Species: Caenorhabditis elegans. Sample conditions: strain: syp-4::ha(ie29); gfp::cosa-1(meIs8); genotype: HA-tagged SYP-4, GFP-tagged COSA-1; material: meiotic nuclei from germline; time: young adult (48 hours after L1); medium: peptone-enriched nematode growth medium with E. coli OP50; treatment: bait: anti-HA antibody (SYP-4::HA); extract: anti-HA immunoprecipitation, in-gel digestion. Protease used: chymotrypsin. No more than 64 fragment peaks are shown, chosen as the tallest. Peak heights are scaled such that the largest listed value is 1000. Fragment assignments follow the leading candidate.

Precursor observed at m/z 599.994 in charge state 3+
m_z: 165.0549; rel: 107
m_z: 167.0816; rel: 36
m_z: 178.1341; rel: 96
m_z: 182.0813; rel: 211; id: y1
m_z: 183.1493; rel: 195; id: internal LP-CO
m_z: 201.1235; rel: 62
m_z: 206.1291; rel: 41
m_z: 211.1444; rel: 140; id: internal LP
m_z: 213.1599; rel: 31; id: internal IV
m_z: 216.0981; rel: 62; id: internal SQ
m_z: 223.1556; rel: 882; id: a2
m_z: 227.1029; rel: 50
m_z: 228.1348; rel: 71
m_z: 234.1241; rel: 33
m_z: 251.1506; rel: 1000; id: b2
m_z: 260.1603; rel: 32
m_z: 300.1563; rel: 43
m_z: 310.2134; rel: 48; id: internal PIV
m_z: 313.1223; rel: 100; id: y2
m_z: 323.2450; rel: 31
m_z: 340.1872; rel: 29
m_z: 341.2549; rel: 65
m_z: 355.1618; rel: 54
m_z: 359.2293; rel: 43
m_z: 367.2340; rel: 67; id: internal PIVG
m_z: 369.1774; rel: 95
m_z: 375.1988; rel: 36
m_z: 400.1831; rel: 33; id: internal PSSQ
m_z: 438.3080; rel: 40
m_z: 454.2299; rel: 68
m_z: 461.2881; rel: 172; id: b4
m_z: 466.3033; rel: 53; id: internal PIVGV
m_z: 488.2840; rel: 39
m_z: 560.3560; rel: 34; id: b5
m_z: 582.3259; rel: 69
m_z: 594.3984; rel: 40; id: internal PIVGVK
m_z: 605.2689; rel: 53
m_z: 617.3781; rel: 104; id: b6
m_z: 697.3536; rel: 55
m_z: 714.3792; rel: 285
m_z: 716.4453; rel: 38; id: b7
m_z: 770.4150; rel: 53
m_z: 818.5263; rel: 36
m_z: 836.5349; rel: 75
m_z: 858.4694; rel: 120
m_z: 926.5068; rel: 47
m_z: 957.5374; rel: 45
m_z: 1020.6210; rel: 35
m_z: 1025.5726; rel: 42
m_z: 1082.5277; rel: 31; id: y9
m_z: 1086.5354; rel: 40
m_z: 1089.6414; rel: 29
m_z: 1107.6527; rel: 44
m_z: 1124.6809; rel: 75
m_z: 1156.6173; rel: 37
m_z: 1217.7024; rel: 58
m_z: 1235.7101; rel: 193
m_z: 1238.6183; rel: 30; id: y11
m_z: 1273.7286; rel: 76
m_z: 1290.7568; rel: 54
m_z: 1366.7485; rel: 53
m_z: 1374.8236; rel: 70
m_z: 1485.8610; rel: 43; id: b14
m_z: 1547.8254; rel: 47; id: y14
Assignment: HLPIVGVKKNPSSQMY, 0.90
PTMs: none | Formula: C81H132N22O22S | Monoisotopic mass: 1796.9607 Da | Share of listed intensity explained: 55% | Cleavages seen: 7 of 15 | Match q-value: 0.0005 | Species: Caenorhabditis elegans | Observed mass: 1796.960 Da